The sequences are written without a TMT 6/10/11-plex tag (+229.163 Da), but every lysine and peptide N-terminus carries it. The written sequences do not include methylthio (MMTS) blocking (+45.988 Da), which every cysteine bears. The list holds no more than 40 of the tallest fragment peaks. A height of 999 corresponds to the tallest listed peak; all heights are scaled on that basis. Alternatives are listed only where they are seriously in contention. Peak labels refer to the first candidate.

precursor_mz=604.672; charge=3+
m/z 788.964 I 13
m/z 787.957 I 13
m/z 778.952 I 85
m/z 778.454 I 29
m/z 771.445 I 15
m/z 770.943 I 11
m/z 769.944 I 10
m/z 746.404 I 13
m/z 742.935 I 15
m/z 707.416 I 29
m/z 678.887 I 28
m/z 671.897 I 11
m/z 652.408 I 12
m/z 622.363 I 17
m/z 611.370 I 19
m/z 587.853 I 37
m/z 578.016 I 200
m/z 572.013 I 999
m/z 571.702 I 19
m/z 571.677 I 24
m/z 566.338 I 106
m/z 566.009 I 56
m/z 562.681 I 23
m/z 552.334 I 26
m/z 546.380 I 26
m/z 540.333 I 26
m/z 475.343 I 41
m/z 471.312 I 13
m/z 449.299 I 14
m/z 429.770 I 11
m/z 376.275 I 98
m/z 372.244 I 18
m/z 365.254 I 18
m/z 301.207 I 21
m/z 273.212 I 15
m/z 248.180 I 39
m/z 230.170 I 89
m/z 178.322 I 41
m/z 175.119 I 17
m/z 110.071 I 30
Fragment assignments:
mz,ion
376.275,y1
552.334,y7²⁺
587.853,y8²⁺
301.207,b1
372.244,b2
471.312,b3
652.408,y3-NH3
622.363,y9-H3PO4²⁺
671.897,y10-H3PO4²⁺
707.416,y11-H3PO4²⁺
540.333,b4-H3PO4
611.370,b5-H3PO4
273.212,a1
572.013,precursor-H3PO4³⁺
110.071,imm. H
230.170,whole tag
Sequence: AAVS[Phospho]APLSHHRK
Match confidence: almost certain
PTMs: phosphorylation on S4
Theoretical neutral mass: 1810.9973 Da
Share of listed intensity explained: 63%
Bonds covered: 6 of 11
Protein's organism: Mus musculus

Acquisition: The analysed material came from Mus musculus. Proteolysis: trypsin. Instrument: Orbitrap Fusion Lumos.